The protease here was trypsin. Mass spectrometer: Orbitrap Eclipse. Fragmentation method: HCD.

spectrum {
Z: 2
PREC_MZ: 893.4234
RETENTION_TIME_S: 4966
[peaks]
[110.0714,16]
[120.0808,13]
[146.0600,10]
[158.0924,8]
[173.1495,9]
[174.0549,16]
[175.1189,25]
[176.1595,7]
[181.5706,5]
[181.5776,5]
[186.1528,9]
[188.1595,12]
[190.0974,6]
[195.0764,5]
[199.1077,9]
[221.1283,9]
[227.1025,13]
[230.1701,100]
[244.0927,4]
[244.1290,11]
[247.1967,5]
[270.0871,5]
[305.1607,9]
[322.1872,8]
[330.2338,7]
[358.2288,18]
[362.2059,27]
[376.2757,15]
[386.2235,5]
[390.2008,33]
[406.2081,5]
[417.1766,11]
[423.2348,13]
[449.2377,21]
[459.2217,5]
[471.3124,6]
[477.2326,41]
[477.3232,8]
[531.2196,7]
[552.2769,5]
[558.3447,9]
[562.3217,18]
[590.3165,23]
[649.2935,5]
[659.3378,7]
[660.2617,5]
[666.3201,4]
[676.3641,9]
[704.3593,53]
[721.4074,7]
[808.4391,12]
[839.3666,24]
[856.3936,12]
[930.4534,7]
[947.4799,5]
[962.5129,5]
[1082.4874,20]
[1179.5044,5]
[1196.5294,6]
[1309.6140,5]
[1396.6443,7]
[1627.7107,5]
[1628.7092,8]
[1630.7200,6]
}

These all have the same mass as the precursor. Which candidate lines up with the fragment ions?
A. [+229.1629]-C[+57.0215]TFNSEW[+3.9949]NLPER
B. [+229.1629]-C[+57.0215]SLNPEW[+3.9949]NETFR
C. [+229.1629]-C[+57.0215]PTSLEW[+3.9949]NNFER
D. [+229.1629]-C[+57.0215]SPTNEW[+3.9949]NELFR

The answer is B, [+229.1629]-C[+57.0215]SLNPEW[+3.9949]NETFR. A count of matched b and y ions gives 3 for A, 15 for B, 3 for C and 6 for D.

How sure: good
Peak annotations: F immonium at 120.0808 | y1-NH3 at 158.0924 | y1 at 175.1189 | internal PE-CO at 199.1077 | internal PE at 227.1025 | tag ion at 230.1701 | internal NE at 244.0927 | y2-NH3 at 305.1607 | y2 at 322.1872 | a1 at 362.2059 | b1 at 390.2008 | y3-NH3 at 406.2081 | internal PEW[+3.9949] at 417.1766 | y3 at 423.2348 | a2 at 449.2377 | b2-H2O at 459.2217 | b2 at 477.2326 | internal NPEW[+3.9949] at 531.2196 | y4 at 552.2769 | a3 at 562.3217 | b3 at 590.3165 | y5-NH3 at 649.2935 | internal PEW[+3.9949]NE at 660.2617 | y5 at 666.3201 | a4 at 676.3641 | b4 at 704.3593 | y6-NH3 at 839.3666 | y6 at 856.3936 | b6 at 930.4534 | y8 at 1082.4874 | y9-NH3 at 1179.5044 | y9 at 1196.5294 | y10 at 1309.6140 | y11 at 1396.6443